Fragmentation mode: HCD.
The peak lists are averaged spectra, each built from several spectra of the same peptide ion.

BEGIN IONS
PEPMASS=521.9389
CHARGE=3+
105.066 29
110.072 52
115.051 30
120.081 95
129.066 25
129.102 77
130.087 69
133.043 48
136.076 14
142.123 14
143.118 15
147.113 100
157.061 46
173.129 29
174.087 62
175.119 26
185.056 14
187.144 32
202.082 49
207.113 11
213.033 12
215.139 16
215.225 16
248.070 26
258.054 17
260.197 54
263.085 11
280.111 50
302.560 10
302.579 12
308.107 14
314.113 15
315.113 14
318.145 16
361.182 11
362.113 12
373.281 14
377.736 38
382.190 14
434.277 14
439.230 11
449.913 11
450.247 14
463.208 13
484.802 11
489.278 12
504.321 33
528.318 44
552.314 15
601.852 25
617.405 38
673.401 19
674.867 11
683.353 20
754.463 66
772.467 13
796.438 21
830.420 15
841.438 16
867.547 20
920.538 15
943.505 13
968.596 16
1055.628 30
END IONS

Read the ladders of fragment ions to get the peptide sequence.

The precursor is at m/z 521.9389, its charge is 3+, and its neutral mass is 1562.795 Da.

y-ion ladder, read starting at the C-terminus, from H2O plus a proton (19.018):
y1 147.113: +128.095 = K
y2 260.197: +113.084 = L/I
y3 373.281: +113.084 = L/I
y4 504.321: +131.040 = M
y5 617.405: +113.084 = L/I
y6 754.463: +137.058 = H
y7 867.547: +113.084 = L/I
y8 968.596: +101.049 = T
y9 1055.628: +87.032 = S
Step from the final y ion to the whole peptide (MH+): 508.17 = residues left unassigned

The b ions, taken from the N-terminus, build up from a proton (1.007):
b2 202.082: +201.075 = possibly N + S
b ion 362.113: +160.031 = possibly C + G

Joining the ladders at b 362.113 and y 1055.628: 147.07 = F

So far the sequence reads {201.075}{160.031}FSTLHLMLLK, with masses in place of the unread parts. Any L could be I.

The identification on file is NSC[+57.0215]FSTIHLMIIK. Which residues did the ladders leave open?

201.075: NS, 201.075 by calculation
160.031: C[+57.0215], 160.031 by calculation
The peptide's calculated mass is 1562.795 Da.

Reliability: secure
Peak annotations: 147.113 = y_1, 260.197 = y_2, 373.281 = y_3, 187.144 = y_3++, 504.321 = y_4, 617.405 = y_5, 754.463 = y_6, 377.736 = y_6++, 867.547 = y_7, 434.277 = y_7++, 968.596 = y_8, 484.802 = y_8++, 1055.628 = y_9, 528.318 = y_9++, 601.852 = y_10++, 202.082 = b_2, 362.113 = b_3, 129.102 = y_1-H2O, 130.087 = y_1-NH3, 185.056 = b_2-NH3, 174.087 = a_2, 215.139 = internal-TI, 248.070 = internal-SC[+57.0215], 280.111 = internal-C[+57.0215]F-CO, 308.107 = internal-C[+57.0215]F, 382.190 = internal-HLM, 439.230 = internal-STIH, 110.072 = Imm-H, 120.081 = Imm-F, 133.043 = Imm-C(cam)